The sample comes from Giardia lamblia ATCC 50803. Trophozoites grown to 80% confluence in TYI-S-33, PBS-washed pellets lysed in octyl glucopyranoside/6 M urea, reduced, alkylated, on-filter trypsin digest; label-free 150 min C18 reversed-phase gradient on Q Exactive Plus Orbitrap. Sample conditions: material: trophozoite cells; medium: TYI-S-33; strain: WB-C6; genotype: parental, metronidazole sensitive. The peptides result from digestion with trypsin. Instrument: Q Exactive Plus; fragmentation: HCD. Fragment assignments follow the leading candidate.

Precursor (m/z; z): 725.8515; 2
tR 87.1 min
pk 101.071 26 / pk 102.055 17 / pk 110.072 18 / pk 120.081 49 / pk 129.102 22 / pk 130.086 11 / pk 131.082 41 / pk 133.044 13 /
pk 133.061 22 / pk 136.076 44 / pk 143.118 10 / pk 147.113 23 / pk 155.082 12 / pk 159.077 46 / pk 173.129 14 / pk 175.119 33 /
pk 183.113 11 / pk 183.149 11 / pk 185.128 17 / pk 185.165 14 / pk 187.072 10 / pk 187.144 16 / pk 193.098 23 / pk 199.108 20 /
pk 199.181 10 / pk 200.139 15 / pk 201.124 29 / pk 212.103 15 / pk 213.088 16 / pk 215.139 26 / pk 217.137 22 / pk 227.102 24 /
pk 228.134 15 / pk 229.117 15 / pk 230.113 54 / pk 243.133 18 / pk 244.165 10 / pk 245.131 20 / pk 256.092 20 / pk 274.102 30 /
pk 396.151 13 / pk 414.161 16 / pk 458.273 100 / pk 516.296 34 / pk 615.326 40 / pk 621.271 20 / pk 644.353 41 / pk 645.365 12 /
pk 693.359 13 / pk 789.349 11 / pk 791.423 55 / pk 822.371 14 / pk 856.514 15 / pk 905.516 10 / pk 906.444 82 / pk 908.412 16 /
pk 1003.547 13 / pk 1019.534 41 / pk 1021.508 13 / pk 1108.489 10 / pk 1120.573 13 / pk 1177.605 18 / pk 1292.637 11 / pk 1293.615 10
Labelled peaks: y1+ at 175.119 | y4+ at 458.273 | y5+ at 644.353 | y6+ at 791.423 | y7+ at 906.444 | y8+ at 1019.534 | y9+ at 1120.573 | y10+ at 1177.605 | y11+ at 1292.637 | b2+ at 159.077 | b3+ at 274.102 | b3-H2O+ at 256.092 | b5-H2O+ at 414.161 | b8-H2O+ at 789.349 | a2+ at 131.082 | internal AD at 187.072 | internal TL-CO at 187.144 | internal LD-CO at 201.124 | internal TL at 215.139 | internal LD at 229.117 | F immonium at 120.081
Putative IDs:
#1 SADGTLDFWPSVR (prob. 99%)
Modifications: none
Elemental formula: C65H95N17O21
Intensity explained: 47%
Bonds covered: 9 of 12
Protein: Uridine kinase (GL50803_008217, A8BYJ2)
Position in protein: 481-493
Species: Giardia intestinalis
Neutral mass: 1449.688 Da
Order taken from the database: S1-A2, P10-V12